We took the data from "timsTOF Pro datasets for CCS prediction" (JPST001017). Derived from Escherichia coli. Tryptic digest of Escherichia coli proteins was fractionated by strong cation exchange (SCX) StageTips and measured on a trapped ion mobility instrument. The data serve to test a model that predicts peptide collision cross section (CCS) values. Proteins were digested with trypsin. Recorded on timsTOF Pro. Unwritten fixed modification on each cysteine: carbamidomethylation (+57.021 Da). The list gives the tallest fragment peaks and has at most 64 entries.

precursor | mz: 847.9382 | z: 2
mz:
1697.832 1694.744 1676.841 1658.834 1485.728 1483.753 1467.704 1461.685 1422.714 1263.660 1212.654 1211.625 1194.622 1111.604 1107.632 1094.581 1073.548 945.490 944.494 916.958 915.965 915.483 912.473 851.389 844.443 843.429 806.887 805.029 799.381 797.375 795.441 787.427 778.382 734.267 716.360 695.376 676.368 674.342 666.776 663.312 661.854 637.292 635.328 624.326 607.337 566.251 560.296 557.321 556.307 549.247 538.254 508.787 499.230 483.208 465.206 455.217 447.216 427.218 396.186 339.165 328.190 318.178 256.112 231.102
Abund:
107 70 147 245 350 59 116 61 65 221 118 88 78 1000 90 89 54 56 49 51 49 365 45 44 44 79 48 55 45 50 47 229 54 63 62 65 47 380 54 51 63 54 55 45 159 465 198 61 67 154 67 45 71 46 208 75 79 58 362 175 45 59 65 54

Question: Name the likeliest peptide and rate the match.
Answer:
- [-17.0265]-QVQGSTPVQLNLENGK - 0.99

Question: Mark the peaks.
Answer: y10 (1111.604) | b6-H2O (566.251) | y6 (674.342) | y8 (915.483) | b4 (396.186) | y7 (787.427) | b5-H2O (465.206) | y5 (560.296) | b3 (339.165) | y11 (1212.654) | y10-NH3 (1094.581) | y4 (447.216) | y10++ (556.307) | y3 (318.178) | b7-H2O (663.312)

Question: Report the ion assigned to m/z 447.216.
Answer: m/z 447.216 is assigned as y4, that is, the last 4 residues (ENGK), charge 1+.

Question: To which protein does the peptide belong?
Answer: Multidrug resistance protein MdtE (mdtE, Q8X4L0), residues 233 to 248.

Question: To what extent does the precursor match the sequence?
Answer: Theoretical m/z = 847.9390, thus error = -1.0 ppm.